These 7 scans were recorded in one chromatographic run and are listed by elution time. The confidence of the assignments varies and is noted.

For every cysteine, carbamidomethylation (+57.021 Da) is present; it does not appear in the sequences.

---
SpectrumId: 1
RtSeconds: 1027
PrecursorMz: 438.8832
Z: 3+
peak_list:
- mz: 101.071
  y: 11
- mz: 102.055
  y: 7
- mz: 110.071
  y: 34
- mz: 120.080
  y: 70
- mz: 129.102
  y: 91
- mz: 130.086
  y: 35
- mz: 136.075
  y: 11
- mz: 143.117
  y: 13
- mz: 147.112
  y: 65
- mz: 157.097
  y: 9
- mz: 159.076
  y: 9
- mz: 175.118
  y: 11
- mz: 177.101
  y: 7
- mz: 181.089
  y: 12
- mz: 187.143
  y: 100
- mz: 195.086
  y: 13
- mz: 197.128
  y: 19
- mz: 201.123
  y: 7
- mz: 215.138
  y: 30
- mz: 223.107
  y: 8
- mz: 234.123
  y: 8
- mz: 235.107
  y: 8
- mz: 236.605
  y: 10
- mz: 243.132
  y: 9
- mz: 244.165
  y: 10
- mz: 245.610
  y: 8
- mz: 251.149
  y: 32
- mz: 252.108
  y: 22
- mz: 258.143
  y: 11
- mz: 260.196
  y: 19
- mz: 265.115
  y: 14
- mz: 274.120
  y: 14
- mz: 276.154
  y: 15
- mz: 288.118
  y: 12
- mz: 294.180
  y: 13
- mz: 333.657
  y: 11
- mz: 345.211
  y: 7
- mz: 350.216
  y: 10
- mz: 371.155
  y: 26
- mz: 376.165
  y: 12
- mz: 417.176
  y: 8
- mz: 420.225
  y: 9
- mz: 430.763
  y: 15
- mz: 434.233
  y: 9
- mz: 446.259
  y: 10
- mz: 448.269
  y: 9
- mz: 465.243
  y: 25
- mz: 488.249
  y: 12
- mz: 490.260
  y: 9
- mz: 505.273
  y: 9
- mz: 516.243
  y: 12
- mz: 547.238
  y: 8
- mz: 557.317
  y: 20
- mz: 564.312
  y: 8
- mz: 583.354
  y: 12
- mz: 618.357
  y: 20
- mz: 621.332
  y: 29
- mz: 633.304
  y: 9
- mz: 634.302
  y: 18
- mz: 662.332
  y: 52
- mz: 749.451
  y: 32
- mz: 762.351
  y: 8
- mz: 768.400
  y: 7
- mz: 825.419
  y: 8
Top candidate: HNHTGFGVGNFK
ID confidence: firm, 99%
Fragment assignments:
110.071,imm(H)
120.080,imm(F)
129.102,y1-H2O
130.086,y1-NH3
147.112,y1
195.086,b3^2
236.605,b4-H2O^2
245.610,b4^2
252.108,b2
265.115,b5-H2O^2
274.120,b5^2
294.180,y2
371.155,b3-H2O
376.165,b7^2
465.243,y4
547.238,b5
564.312,y5
621.332,y6
768.400,y7
825.419,y8

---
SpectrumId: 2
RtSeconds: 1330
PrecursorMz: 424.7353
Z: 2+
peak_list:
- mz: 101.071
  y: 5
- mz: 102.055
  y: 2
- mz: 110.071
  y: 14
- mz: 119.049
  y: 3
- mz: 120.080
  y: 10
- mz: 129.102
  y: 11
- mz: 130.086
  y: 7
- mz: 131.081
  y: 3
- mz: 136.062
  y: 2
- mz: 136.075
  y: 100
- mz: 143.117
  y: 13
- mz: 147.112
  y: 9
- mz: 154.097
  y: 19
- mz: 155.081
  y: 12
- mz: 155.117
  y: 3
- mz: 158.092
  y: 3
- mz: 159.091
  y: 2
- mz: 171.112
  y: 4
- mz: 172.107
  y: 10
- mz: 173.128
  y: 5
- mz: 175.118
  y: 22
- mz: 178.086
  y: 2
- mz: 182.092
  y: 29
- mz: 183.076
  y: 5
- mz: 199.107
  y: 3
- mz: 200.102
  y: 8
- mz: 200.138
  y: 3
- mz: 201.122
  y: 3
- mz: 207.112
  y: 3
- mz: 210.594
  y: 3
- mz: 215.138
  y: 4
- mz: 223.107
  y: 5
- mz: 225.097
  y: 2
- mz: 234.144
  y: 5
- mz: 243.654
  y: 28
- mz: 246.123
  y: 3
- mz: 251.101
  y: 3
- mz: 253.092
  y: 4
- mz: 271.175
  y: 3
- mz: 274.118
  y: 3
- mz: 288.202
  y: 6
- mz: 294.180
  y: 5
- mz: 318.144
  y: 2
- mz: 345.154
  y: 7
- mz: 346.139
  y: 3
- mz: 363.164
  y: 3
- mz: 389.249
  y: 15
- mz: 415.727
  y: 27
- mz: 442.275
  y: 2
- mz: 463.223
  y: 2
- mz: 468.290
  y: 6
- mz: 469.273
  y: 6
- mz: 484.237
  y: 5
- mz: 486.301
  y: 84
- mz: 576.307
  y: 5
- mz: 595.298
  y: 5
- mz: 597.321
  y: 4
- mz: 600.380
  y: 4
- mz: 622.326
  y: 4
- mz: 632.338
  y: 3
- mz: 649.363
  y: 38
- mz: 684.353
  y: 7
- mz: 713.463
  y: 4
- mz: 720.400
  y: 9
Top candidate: QAYPTLR
ID confidence: firm, 99%
Fragment assignments:
101.071,a1
136.075,imm(Y)
158.092,y1-NH3
171.112,internal-PT-CO
172.107,a2
175.118,y1
182.092,b2-H2O
183.076,b2-NH3
199.107,internal-PT
200.102,b2
215.138,internal-TL
243.654,y4^2
271.175,y2-NH3
288.202,y2
345.154,b3-H2O
346.139,b3-NH3
363.164,b3
389.249,y3
415.727,precursor-H2O^2
468.290,y4-H2O
469.273,y4-NH3
486.301,y4
632.338,y5-NH3
649.363,y5
720.400,y6

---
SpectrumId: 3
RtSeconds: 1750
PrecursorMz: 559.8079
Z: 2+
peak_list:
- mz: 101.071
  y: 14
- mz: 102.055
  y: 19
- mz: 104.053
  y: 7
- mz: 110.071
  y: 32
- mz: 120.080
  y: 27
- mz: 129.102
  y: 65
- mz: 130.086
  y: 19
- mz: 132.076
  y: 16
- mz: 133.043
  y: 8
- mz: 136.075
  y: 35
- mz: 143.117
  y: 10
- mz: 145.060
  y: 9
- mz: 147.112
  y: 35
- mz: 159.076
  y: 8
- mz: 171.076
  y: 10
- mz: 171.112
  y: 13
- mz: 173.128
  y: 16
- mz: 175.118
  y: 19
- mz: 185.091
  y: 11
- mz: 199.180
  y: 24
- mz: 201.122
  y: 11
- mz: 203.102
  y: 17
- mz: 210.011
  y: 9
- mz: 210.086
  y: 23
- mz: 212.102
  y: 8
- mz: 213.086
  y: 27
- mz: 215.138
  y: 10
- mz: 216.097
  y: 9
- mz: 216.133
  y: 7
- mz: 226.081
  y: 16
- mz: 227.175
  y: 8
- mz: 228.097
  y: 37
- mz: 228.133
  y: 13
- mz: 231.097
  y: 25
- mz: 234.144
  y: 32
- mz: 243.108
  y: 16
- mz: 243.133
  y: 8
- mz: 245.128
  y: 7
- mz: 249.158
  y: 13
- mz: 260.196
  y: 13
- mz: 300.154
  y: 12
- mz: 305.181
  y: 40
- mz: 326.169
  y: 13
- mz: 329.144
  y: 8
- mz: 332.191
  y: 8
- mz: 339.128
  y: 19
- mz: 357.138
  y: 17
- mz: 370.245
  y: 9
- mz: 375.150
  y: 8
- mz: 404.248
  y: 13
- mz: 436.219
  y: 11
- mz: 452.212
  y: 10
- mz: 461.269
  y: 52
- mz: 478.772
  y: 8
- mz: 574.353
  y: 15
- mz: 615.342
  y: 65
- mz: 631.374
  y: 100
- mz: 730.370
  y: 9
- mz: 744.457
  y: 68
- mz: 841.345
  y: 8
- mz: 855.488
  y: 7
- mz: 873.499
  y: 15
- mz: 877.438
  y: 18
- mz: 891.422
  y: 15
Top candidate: GSTELGIGVASK
ID confidence: firm, 99%
Fragment assignments:
102.055,imm(E)
129.102,y1-H2O
130.086,y1-NH3
145.060,b2
147.112,y1
216.133,y2-H2O
228.097,b3-H2O
228.133,internal-GIG
234.144,y2
300.154,internal-ELG
305.181,y3
357.138,b4-H2O
375.150,b4
404.248,y4
461.269,y5
478.772,y10-H2O^2
574.353,y6
631.374,y7
744.457,y8
855.488,y9-H2O
873.499,y9

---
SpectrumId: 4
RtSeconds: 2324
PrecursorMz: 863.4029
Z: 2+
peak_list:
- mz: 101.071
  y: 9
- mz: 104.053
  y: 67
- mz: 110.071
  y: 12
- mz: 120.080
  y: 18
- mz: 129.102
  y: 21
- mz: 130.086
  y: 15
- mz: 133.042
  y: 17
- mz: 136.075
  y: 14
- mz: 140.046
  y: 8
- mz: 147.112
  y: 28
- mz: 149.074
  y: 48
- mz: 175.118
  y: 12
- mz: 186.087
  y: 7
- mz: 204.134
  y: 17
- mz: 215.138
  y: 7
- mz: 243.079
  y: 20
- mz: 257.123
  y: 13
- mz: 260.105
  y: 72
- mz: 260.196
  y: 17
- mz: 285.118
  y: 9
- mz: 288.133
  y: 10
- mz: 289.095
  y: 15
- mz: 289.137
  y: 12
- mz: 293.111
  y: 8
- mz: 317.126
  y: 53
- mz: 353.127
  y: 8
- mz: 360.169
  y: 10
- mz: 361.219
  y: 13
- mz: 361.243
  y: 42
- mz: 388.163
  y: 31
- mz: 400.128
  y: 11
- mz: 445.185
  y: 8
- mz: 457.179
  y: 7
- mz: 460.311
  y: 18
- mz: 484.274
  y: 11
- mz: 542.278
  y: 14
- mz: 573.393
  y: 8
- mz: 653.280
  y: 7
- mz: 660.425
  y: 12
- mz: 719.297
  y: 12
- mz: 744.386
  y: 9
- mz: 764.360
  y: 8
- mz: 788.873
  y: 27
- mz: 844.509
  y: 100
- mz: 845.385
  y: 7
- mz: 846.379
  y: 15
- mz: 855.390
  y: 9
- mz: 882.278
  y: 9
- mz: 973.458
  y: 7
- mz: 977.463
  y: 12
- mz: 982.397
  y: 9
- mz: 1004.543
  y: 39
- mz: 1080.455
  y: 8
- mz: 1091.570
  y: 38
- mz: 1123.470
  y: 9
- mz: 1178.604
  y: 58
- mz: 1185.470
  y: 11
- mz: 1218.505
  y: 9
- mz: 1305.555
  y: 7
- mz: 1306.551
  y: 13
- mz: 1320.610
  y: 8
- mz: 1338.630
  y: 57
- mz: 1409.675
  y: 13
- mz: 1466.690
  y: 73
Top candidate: MQGACSSCPSSLVTLK
ID confidence: firm, 99%
Fragment assignments:
101.071,imm(Q)
104.053,imm(M)
129.102,y1-H2O
130.086,y1-NH3
133.042,imm(C(cam))
147.112,y1
186.087,internal-QG
215.138,internal-TL
243.079,b2-NH3
257.123,internal-QGA
260.105,b2
260.196,y2
289.095,internal-GAC
317.126,b3
360.169,a4
361.243,y3
388.163,b4
460.311,y4
484.274,internal-PSSLV
573.393,y5
660.425,y6
788.873,y15-H2O^2
844.509,y8
882.278,b8
1004.543,y9
1091.570,y10
1178.604,y11
1320.610,y12-H2O
1338.630,y12
1409.675,y13
1466.690,y14

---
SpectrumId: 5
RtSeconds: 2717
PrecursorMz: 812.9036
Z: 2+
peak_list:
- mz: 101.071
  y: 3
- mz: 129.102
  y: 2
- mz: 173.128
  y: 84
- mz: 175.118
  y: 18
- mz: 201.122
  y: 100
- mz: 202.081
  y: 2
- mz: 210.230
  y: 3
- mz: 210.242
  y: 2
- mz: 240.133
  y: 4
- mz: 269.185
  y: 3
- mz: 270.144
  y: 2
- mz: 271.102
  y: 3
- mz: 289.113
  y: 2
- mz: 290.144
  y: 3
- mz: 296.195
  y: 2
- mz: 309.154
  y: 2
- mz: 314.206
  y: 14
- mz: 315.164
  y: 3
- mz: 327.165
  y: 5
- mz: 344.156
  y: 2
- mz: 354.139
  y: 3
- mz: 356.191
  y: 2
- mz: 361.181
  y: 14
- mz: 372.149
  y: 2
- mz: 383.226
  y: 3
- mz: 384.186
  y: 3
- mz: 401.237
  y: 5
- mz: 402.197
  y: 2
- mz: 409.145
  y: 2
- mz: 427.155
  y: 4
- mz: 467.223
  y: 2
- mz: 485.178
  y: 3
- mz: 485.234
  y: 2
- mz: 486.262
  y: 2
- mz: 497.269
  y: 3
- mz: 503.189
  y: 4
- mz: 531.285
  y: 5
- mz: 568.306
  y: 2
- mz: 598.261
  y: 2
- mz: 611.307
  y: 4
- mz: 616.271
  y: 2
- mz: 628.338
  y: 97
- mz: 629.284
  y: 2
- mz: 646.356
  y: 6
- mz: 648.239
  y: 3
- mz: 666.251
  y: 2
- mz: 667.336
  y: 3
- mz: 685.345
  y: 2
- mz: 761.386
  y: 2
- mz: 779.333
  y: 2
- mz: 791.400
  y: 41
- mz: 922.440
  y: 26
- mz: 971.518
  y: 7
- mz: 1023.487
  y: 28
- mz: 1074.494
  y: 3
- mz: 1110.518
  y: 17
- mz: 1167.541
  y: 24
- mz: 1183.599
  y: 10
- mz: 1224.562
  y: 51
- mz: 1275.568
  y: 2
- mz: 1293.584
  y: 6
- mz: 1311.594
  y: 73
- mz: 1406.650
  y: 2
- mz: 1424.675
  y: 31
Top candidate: LSLSPNMNTYLTDR
ID confidence: fair, 80%
Other possibilities: LSLSNPMNTYLTDR (speculative, 10%)
Fragment assignments, assuming the first:
173.128,a2
175.118,y1
201.122,b2
290.144,y2
296.195,b3-H2O
314.206,b3
383.226,b4-H2O
401.237,b4
486.262,y4-H2O
667.336,y5
1224.562,y10
1293.584,y11-H2O
1311.594,y11
1424.675,y12

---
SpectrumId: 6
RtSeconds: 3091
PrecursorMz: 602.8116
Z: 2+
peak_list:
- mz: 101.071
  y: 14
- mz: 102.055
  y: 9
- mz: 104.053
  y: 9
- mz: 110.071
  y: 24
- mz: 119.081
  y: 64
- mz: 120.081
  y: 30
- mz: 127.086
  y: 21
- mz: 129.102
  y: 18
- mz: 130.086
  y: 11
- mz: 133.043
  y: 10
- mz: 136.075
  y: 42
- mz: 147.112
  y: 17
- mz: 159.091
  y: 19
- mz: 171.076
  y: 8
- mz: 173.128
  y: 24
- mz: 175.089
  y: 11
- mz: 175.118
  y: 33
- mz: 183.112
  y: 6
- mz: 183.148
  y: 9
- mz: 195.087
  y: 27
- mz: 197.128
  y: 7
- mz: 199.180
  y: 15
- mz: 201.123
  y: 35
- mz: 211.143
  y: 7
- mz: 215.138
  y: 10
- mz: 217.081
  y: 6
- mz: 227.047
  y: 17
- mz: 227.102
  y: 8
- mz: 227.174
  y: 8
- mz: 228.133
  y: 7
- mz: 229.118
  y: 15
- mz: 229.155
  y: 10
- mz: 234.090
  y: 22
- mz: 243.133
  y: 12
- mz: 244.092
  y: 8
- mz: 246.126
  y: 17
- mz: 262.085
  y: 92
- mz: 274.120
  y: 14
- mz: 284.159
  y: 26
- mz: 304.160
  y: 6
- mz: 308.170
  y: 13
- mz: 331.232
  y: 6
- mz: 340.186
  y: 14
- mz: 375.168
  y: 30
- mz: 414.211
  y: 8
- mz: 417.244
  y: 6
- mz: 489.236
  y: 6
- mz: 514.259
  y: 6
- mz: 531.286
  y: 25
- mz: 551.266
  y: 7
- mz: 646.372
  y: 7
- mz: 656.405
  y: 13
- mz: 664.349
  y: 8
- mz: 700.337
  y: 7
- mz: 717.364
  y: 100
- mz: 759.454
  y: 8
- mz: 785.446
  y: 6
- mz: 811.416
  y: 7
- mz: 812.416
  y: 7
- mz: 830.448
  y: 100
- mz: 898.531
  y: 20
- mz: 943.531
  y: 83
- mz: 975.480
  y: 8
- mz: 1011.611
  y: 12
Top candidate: TCIIWNLER
ID confidence: firm, 99%
Fragment assignments:
102.055,imm(E)
133.043,imm(C(cam))
159.091,imm(W)
175.118,y1
199.180,internal-II-CO
215.138,internal-LE-CO
227.174,internal-II
228.133,internal-NL
234.090,a2
243.133,internal-LE
246.126,internal-CI-CO
262.085,b2
274.120,internal-CI
304.160,y2
375.168,b3
414.211,internal-IWN
417.244,y3
514.259,y4-NH3
531.286,y4
700.337,y5-NH3
717.364,y5
830.448,y6
943.531,y7

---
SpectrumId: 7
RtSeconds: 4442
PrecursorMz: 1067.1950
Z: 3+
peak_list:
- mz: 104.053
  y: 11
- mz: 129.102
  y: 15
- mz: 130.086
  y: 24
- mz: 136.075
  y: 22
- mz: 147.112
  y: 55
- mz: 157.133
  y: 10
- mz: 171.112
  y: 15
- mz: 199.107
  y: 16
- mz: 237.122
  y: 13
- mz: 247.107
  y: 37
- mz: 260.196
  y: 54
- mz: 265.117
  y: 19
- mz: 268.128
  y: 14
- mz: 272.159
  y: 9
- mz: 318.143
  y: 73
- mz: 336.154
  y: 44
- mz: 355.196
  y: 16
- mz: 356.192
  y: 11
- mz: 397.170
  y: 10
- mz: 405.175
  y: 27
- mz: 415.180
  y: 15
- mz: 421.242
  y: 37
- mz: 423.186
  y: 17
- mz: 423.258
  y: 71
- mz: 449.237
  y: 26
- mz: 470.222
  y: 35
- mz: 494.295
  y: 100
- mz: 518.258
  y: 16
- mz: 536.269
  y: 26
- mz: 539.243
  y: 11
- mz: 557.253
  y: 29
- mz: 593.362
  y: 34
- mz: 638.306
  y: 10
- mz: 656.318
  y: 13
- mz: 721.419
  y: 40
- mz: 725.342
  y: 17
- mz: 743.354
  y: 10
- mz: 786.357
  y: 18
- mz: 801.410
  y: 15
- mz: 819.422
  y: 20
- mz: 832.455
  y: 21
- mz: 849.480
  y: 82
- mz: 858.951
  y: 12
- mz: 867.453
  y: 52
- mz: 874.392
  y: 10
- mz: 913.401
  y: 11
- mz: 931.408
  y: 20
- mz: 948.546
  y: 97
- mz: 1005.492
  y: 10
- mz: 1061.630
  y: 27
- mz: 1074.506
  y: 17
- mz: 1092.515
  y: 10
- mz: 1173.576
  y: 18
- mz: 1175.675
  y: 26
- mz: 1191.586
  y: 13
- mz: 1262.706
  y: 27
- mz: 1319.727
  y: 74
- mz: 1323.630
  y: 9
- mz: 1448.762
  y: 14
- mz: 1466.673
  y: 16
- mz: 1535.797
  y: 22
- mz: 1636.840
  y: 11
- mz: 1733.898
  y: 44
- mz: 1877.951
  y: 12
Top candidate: YTAISPSVADSVMGSPTSEGSNLVQQVAYLK
ID confidence: firm, 99%
Fragment assignments:
104.053,imm(M)
129.102,y1-H2O
130.086,y1-NH3
136.075,imm(Y)
147.112,y1
171.112,internal-VA
199.107,internal-PT
237.122,a2
247.107,b2-H2O
260.196,y2
265.117,b2
272.159,internal-AIS
318.143,b3-H2O
336.154,b3
355.196,internal-PSVA
356.192,internal-VQQ
415.180,internal-PTSE
421.242,a4
423.258,y3
449.237,b4
470.222,internal-PSVAD
494.295,y4
518.258,b5-H2O
536.269,b5
557.253,internal-PSVADS
593.362,y5
721.419,y6
801.410,b8-H2O
819.422,b8
832.455,y7-NH3
849.480,y7
867.453,y16^2
948.546,y8
1005.492,b10
1061.630,y9
1074.506,b11-H2O
1092.515,b11
1173.576,b12-H2O
1175.675,y10
1191.586,b12
1262.706,y11
1319.727,y12
1448.762,y13
1466.673,b15
1535.797,y14
1636.840,y15
1733.898,y16
1877.951,y18

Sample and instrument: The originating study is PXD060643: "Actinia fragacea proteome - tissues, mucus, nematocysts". The analysed material came from Actinia fragacea. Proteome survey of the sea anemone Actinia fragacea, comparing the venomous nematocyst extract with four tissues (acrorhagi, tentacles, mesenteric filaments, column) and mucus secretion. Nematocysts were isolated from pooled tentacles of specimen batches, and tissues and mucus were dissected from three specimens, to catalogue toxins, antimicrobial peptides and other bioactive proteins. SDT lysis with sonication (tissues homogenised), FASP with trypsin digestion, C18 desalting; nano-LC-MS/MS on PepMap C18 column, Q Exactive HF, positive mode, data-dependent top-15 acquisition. Sample conditions: extract: SDT buffer protein extract, trypsin digest. Protein cleavage by trypsin. Spectra were acquired on Q Exactive HF.